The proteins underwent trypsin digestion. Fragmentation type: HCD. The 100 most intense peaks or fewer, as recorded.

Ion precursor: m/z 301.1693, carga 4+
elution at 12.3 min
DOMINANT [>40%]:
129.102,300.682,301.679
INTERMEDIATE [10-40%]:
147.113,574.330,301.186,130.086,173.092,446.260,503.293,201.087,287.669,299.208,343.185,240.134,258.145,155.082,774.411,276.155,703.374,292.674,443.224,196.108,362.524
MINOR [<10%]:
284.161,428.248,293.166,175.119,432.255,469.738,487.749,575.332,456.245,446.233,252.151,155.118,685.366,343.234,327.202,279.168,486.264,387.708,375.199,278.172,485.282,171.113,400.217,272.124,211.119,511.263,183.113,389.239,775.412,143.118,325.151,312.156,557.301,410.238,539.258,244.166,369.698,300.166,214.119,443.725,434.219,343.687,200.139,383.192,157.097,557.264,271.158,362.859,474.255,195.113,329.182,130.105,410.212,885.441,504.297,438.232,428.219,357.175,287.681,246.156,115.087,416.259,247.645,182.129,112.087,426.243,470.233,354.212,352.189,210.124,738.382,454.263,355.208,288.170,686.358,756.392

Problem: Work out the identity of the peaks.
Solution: 147.113 (y1 +K); 276.155 (y2 +E); 432.255 (y3 +R); 503.293 (y4 +A); 252.151 (y4++); 574.330 (y5 +A); 287.669 (y5++); 703.374 (y6 +E); 352.189 (y6++); 774.411 (y7 +A); 387.708 (y7++); 487.749 (y9++ +AE); 299.208 (b3 +VKA); 428.248 (b4 +E); 129.102 (y1-H2O); 130.086 (y1-NH3); 258.145 (y2-H2O); 485.282 (y4-H2O); 486.264 (y4-NH3); 557.301 (y5-NH3); 685.366 (y6-H2O); 343.185 (y6-H2O++); 756.392 (y7-H2O); 885.441 (y8-H2O); 443.224 (y8-H2O++); 410.238 (b4-H2O); 272.124 (int(AEA)); 329.182 (int(KAE)); 400.217 (int(KAEA)); 112.087 (immonium R-NH3); 130.105 (y1-H2O M+1); 288.170 (y5++ M+1); 343.687 (y6-H2O++ M+1); 443.725 (y8-H2O++ M+1); 504.297 (y4 M+1); 575.332 (y5 M+1); 775.412 (y7 M+1)

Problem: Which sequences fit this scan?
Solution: VKAEAEAAREK
Estimated confidence: secure, 99%

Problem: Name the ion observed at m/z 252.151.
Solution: Identity of m/z 252.151: y4++ - the last 4 residues (AREK), charge 2+.

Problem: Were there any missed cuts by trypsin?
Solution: 2 left uncut: after K2 and R9.